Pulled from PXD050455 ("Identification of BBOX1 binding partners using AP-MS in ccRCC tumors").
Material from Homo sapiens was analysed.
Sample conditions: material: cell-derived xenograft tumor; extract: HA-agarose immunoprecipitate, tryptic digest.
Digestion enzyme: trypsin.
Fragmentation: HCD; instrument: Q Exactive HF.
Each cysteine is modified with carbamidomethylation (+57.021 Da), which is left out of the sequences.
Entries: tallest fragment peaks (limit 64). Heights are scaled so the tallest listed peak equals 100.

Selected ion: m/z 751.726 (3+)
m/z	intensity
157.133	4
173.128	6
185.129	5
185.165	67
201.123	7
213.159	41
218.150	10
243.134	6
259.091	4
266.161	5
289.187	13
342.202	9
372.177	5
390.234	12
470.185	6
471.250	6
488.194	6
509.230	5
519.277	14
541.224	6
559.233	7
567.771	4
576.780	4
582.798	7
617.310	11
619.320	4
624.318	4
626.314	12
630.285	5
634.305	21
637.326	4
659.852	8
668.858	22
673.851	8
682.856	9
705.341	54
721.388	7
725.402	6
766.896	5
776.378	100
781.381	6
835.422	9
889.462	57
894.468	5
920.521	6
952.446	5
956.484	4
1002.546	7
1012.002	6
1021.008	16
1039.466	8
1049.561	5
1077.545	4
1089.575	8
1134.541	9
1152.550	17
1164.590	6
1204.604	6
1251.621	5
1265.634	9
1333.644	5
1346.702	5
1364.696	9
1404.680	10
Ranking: unidentified
Neutral mass: 2252.156 Da